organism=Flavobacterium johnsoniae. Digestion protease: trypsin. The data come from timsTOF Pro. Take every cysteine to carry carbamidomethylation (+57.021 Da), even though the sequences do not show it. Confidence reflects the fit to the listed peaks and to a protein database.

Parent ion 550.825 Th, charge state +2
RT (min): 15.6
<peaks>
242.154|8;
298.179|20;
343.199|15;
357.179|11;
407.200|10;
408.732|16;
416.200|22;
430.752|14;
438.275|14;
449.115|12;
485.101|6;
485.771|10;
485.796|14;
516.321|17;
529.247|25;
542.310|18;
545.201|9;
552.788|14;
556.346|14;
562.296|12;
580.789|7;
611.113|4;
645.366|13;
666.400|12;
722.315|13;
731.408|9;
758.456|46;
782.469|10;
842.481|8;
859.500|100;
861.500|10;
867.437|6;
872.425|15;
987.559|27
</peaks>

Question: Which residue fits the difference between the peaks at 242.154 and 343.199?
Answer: The interval measures 101.045 and matches threonine (T), residue mass 101.048.

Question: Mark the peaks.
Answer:
* 516.321 = y4
* 645.366 = y5
* 758.456 = y6
* 859.500 = y7
* 987.559 = y8
* 242.154 = b2
* 343.199 = b3
* 842.481 = y7-17
* 485.771 = y8-17^2+
* 438.275 = b4-18
* 542.310 = precursor-17^2+
* 357.179 = internal IEN

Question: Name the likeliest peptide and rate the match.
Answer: LQTIENVRK
Reliability: confident

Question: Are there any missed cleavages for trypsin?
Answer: 1, after R8.

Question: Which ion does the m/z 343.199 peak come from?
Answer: The m/z 343.199 peak is b3, meaning the first 3 residues (LQT), charge 1+.

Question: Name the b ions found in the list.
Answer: b2 and b3.

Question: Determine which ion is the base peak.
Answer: The ion at m/z 859.500 is y7, corresponding to the last 7 residues (TIENVRK), charge 1+.